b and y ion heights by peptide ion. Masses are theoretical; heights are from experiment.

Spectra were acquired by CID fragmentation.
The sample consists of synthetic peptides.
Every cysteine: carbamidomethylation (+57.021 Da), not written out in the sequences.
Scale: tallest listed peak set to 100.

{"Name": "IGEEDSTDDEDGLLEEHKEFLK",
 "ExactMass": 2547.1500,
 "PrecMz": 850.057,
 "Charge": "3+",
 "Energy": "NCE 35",
 "mz": [1060.4869, 1002.9734, 1218.0403, 801.4617, 959.4575, 908.9336, 1059.5470, 1125.0082, 671.8719, 793.9067, 1189.5295, 729.3854, 1201.5295, 544.2249, 429.1980, 962.3585, 1206.4281, 1144.9875, 1172.6310, 300.1554, 530.2771, 631.2570, 732.3046, 401.2345, 536.3079, 586.8192, 664.4028, 930.5043, 1071.4532, 407.2653, 643.3611, 1006.9320, 1342.7366, 1457.7634, 1091.4011, 1263.4496, 1285.7151, 1376.5336, 268.6576, 465.7558],
 "rel": [100, 75, 71, 49, 47, 37, 36, 30, 23, 21, 20, 17, 12, 10, 9, 8, 8, 7, 7, 6, 6, 6, 6, 5, 5, 5, 5, 5, 5, 4, 3, 3, 3, 3, 2, 2, 2, 2, 1, 1],
 "ion": ["y18 2+", "y17 2+", "y21 2+", "y6", "y16 2+", "y15 2+", "y8", "y19 2+", "y11 2+", "y13 2+", "y20 2+", "y12 2+", "b21 2+", "b5", "b4", "b9", "b11", "b20 2+", "y9", "b3", "y8 2+", "b6", "b7", "y6 2+", "y4", "y9 2+", "y5", "y7", "b19 2+", "y3", "y10 2+", "b18 2+", "y11", "y12", "b10", "b12", "y10", "b13", "y4 2+", "y7 2+"]}

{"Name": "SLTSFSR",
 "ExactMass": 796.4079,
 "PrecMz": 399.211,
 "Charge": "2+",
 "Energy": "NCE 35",
 "mz": [597.2991, 201.1234, 496.2514, 302.1711, 409.2194, 299.1532, 262.1510, 389.2031, 536.2715],
 "rel": [100, 34, 15, 9, 6, 5, 3, 2, 1],
 "ion": ["y5", "b2", "y4", "b3", "y3", "y5 2+", "y2", "b4", "b5"]}

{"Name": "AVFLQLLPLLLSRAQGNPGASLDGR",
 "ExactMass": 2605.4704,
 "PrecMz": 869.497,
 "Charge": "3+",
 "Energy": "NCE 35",
 "mz": [911.5001, 968.0422, 1088.6135, 1024.5842, 1145.1555, 785.4920, 672.4079, 1218.6897, 832.5165, 749.8896, 768.4872, 772.3948, 318.1812, 431.2653, 559.3239, 649.8316, 943.4592, 693.3477, 861.0273, 918.0487, 386.7010, 806.4317, 1030.6044, 1071.5178, 1108.7129, 547.2834, 675.3420, 995.6288, 1142.5549, 1221.7970],
 "rel": [100, 78, 64, 61, 22, 18, 15, 15, 7, 6, 6, 6, 5, 5, 5, 5, 5, 4, 4, 3, 2, 2, 2, 2, 2, 1, 1, 1, 1, 1],
 "ion": ["y18 2+", "y19 2+", "y21 2+", "y20 2+", "y22 2+", "b7", "b6", "y23 2+", "b15 2+", "y15 2+", "b14 2+", "y8", "b3", "b4", "b5", "y13 2+", "y10", "y14 2+", "b16 2+", "b17 2+", "y8 2+", "y16 2+", "b20 2+", "y11", "b10", "y5", "y7", "b9", "y12", "b11"]}

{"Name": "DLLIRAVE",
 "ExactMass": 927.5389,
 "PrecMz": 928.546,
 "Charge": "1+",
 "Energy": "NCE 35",
 "mz": [813.5193, 611.3875, 781.4930, 682.4246, 342.2024, 474.2671, 587.3511, 700.4352, 455.2864],
 "rel": [100, 18, 15, 8, 4, 3, 3, 3, 2],
 "ion": ["y7", "b5", "b7", "b6", "b3", "y4", "y5", "y6", "b4"]}

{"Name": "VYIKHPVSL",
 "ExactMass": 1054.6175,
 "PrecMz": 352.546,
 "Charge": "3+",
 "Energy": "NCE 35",
 "mz": [462.7687, 397.2502, 478.7818, 263.1390, 419.2527, 132.1019, 219.1339, 415.2551, 340.7081, 321.1921, 369.7185],
 "rel": [100, 37, 36, 10, 9, 7, 5, 4, 3, 2, 2],
 "ion": ["b8 2+", "y7 2+", "y8 2+", "b2", "b7 2+", "y1", "y2", "y4", "y6 2+", "b5 2+", "b6 2+"]}

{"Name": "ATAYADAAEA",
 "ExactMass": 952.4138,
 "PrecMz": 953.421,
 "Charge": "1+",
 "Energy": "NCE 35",
 "mz": [864.3734, 735.3308, 664.2937, 882.3840, 593.2566, 710.2991, 781.3363, 476.1987, 478.2296],
 "rel": [100, 50, 16, 9, 6, 6, 5, 3, 3],
 "ion": ["b9", "b8", "b7", "y9", "b6", "y7", "y8", "y5", "b5"]}

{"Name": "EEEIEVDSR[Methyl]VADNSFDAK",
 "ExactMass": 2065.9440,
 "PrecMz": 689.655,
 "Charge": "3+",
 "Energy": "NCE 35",
 "mz": [783.8734, 669.8179, 719.3521, 612.3044, 867.3843, 904.9367, 840.4154, 796.3472, 966.4527, 551.2566, 600.7908, 681.3203, 867.8945, 240.6263, 567.2773, 434.1958, 483.7300, 501.2191, 636.3093, 388.1351, 480.2453, 568.7884, 925.4080, 630.2617, 844.3571],
 "rel": [100, 47, 39, 26, 22, 19, 17, 13, 8, 6, 6, 6, 6, 4, 4, 3, 3, 3, 3, 2, 2, 2, 2, 1, 1],
 "ion": ["y14 2+", "y12 2+", "y13 2+", "y11 2+", "y8", "y16 2+", "y15 2+", "y7", "y9", "b9 2+", "b10 2+", "y6", "b15 2+", "y4 2+", "y5", "y8 2+", "y9 2+", "b4", "b11 2+", "b3", "y4", "y10 2+", "b16 2+", "b5", "b7"]}

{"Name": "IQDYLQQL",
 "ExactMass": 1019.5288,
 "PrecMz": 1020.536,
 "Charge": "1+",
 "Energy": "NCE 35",
 "mz": [889.4414, 761.3828, 633.3243, 520.2402, 779.3934, 501.3031, 388.2191, 664.3665, 907.4520, 357.1768],
 "rel": [100, 70, 26, 13, 13, 8, 7, 6, 5, 1],
 "ion": ["b7", "b6", "b5", "b4", "y6", "y4", "y3", "y5", "y7", "b3"]}

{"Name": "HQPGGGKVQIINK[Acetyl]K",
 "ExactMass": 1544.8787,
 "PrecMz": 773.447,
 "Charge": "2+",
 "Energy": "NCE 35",
 "mz": [1280.7686, 266.1248, 640.8879, 700.3939, 704.9172, 1115.6320, 544.3453, 1002.5479, 501.7776, 662.3369, 431.2613, 615.3411, 657.4294, 785.4880, 884.5564, 317.2183, 889.4639, 1069.6729, 1183.7157, 1229.6749, 442.7818, 558.3196],
 "rel": [100, 20, 10, 8, 6, 6, 5, 5, 4, 4, 3, 3, 3, 3, 3, 2, 2, 2, 2, 2, 1, 1],
 "ion": ["y12", "b2", "y12 2+", "b13 2+", "y13 2+", "b11", "y4", "b10", "b10 2+", "b7", "y3", "b12 2+", "y5", "y6", "y7", "y2", "b9", "y9", "y11", "b12", "y7 2+", "b11 2+"]}

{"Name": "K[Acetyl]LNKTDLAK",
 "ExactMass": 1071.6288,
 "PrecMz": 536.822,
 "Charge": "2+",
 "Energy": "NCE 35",
 "mz": [742.4094, 926.5306, 331.2340, 855.4935, 789.4465, 463.7689, 451.7689, 428.2504, 398.2398, 218.1499, 526.3348, 395.2269, 446.2609, 902.5306, 284.1969, 547.3086, 675.4036, 627.3824, 371.7083, 223.6341, 314.1949, 338.2054],
 "rel": [100, 96, 84, 62, 59, 50, 30, 28, 24, 20, 19, 18, 16, 16, 14, 14, 11, 9, 8, 3, 3, 3],
 "ion": ["b6", "b8", "y3", "b7", "y7", "b8 2+", "y8 2+", "b7 2+", "b3", "y2", "b4", "y7 2+", "y4", "y8", "b2", "y5", "y6", "b5", "b6 2+", "y4 2+", "b5 2+", "y6 2+"]}

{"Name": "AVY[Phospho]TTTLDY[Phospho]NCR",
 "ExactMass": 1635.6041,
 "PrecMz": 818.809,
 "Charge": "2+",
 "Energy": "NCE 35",
 "mz": [807.2491, 920.3332, 1021.3809, 733.7566, 1223.4762, 414.1425, 1122.4286, 692.2222, 783.2908, 515.1901, 449.1925, 717.2855, 616.2378, 945.3965, 1466.5059, 612.2418, 830.3696, 335.1496, 1188.4261, 1462.4998, 460.6702, 1302.4691, 511.1941, 561.7179],
 "rel": [100, 53, 50, 49, 46, 39, 33, 26, 21, 17, 9, 9, 8, 8, 7, 6, 5, 4, 4, 4, 3, 3, 2, 2],
 "ion": ["y5", "y6", "y7", "y10 2+", "y9", "b3", "y8", "y4", "y11 2+", "b4", "y3", "b6", "b5", "b8", "y10", "y9 2+", "b7", "y2", "b9", "b11", "y6 2+", "b10", "y7 2+", "y8 2+"]}

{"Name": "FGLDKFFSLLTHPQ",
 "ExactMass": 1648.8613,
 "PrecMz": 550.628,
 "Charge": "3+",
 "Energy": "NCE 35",
 "mz": [482.2358, 595.3198, 723.3930, 584.8237, 703.8770, 708.3715, 666.8510, 752.4034, 528.2817, 751.9037, 244.1292, 795.4359, 942.4720, 1055.5560, 855.4399, 471.7396, 635.3475, 381.1881, 433.2082, 205.0972, 298.1635, 354.6894, 398.2216, 428.2236, 561.3031, 609.3375, 318.1812, 1089.5728],
 "rel": [100, 95, 54, 46, 30, 30, 28, 28, 27, 24, 23, 21, 21, 19, 16, 14, 11, 10, 10, 8, 8, 8, 7, 7, 7, 4, 3, 1],
 "ion": ["y4", "y5", "y12 2+", "b10 2+", "b12 2+", "b6", "y11 2+", "b13 2+", "b9 2+", "y13 2+", "y2", "y7", "b8", "b9", "b7", "b8 2+", "b11 2+", "y3", "b4", "b2", "y5 2+", "b6 2+", "y7 2+", "b7 2+", "b5", "y10 2+", "b3", "y9"]}

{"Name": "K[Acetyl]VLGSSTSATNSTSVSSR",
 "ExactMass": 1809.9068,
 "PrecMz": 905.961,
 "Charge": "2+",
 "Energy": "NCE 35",
 "mz": [771.3737, 938.4537, 1428.6561, 837.4061, 1096.5229, 535.2834, 1197.5706, 1541.7401, 1284.6027, 1009.4909, 723.3632, 349.1830, 383.2653, 1371.6346, 873.4677, 1462.7384, 636.3311, 1276.6379, 715.3985, 448.2514, 974.5153, 1088.5582, 270.1812, 527.3188, 802.4305, 614.3508, 1175.5902, 440.2867, 818.9048, 820.9080, 1363.6699, 1549.7704, 682.3386, 262.1510, 544.7828, 505.2491, 642.8049, 686.3210, 1636.8025, 469.7305, 588.2988, 599.2889, 714.8317, 731.8728, 775.3889, 1640.8086, 437.2375],
 "rel": [100, 98, 91, 80, 76, 68, 61, 59, 56, 53, 51, 47, 40, 36, 33, 28, 27, 20, 17, 15, 15, 14, 13, 13, 12, 11, 11, 8, 8, 8, 7, 6, 5, 4, 4, 3, 3, 3, 3, 2, 2, 2, 2, 2, 2, 2, 1],
 "ion": ["y16 2+", "y9", "y15", "y8", "y11", "y5", "y12", "y16", "y13", "y10", "y7", "y3", "b3", "y14", "b9", "b15", "y6", "b13", "b7", "y4", "b10", "b11", "b2", "b5", "b8", "b6", "b12", "b4", "b17 2+", "y17 2+", "b14", "b16", "b14 2+", "y2", "b11 2+", "y10 2+", "y13 2+", "y14 2+", "b17", "y9 2+", "b12 2+", "y12 2+", "y15 2+", "b15 2+", "b16 2+", "y17", "b9 2+"]}

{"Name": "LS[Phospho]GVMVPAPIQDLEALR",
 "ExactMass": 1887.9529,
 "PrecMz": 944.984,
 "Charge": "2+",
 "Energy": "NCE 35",
 "mz": [1222.6790, 1054.5891, 1321.7474, 1452.7880, 667.2885, 835.3784, 716.3937, 359.2401, 437.1796, 568.2201, 661.3774, 804.9425, 844.4523, 1173.5737, 488.2827, 601.3668, 611.8431, 776.4318, 1125.6262, 1530.7274],
 "rel": [100, 13, 7, 6, 4, 4, 3, 2, 2, 2, 2, 2, 2, 2, 1, 1, 1, 1, 1, 1],
 "ion": ["y11", "y9", "y12", "y13", "b6", "b8", "y6", "y3", "b4", "b5", "y12 2+", "y15 2+", "y7", "b11", "y4", "y5", "y11 2+", "y14 2+", "y10", "b14"]}